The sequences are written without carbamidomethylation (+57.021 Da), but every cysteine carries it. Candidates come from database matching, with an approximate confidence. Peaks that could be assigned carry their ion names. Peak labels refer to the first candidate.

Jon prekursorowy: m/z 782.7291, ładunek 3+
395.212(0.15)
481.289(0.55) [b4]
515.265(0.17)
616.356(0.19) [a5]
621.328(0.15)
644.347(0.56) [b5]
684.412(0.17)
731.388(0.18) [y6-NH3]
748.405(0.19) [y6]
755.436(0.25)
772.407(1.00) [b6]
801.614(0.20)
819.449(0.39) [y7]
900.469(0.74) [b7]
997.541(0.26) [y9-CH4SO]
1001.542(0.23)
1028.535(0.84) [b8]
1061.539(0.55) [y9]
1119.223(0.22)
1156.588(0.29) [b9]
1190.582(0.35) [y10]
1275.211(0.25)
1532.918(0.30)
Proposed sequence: RPLNYQQQQENQAQNM[+15.9949]LVK (very strong, 99%)
Modified residues: oxidation on M16
Precursor error: +4.6 ppm
Intensity explained: 75%
Cleavages seen: 9 of 18
Protein: Cyclin-dependent kinases regulatory subunit 1 (CKS1, O23249)
Taxon: Arabidopsis thaliana
Precursor neutral mass: 2345.165 Da
Order taken from the database: R1-N4, N11-Q12, Q14-K19

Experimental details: Sample from Arabidopsis thaliana. Experimental condition: strain: Col-0; time: 2.5 weeks growth; medium: soil, 16 hour photoperiod. Proteolysis: trypsin. The mass spectrometer was Q Exactive.